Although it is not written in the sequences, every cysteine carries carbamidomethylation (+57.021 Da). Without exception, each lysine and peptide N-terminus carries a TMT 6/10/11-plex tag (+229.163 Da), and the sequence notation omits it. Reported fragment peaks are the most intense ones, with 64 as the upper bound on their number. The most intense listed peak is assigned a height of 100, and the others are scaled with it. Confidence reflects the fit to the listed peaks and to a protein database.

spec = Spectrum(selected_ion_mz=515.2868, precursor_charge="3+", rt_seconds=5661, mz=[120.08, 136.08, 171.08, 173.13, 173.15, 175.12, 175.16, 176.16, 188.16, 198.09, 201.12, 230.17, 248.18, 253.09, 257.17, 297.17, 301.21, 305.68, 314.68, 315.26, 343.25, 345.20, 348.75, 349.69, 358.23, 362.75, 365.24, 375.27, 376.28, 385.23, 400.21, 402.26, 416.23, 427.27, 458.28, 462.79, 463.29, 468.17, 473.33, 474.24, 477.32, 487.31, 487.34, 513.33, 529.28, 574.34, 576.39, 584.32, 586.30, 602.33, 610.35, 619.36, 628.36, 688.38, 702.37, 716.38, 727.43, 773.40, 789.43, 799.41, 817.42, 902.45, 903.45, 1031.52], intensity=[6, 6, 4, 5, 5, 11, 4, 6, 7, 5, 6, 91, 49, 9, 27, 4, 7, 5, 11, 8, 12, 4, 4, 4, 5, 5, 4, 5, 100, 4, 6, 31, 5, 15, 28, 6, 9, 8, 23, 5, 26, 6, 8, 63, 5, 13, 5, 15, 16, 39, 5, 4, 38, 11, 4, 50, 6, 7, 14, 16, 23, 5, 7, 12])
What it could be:
- IDGSNTVDHK, 99%
Modified residues: only the fixed ones
Error: -1.4 ppm
Explained intensity: 64%
Bonds covered: 8 of 9
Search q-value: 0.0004
Source protein: 5'-3' exoribonuclease 1 (XRN1, Q8IZH2)
Residues: 1365-1374
Neutral mass: 1542.839 Da
Order taken from the database: G3-S4
Fragment matches:
int(TV-CO): 173.13
int(TV): 201.12
tag ion: 230.17
int(DH): 253.09
y2++: 257.17
y3-H2O++: 305.68
y3++: 314.68
a1: 315.26
b1: 343.25
y1: 376.28
b2: 458.28
a3: 487.31
y2: 513.33
a4: 574.34
b4-H2O: 584.32
b4: 602.33
y3-H2O: 610.35
y3: 628.36
a5: 688.38
b5: 716.38
y4: 727.43
a6: 789.43
b6-H2O: 799.41
b6: 817.42
b8: 1031.52

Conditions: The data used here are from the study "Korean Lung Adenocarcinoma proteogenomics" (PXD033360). Organism(s): Homo sapiens. The sample: material: lung tissue; clinical group: never-smoker lung adenocarcinoma without EGFR or ALK alteration; extract: tryptic peptides, high-pH reversed-phase fraction, global proteome; fraction: 8. Digested with trypsin. Instrument = Q Exactive; fragmentation = HCD.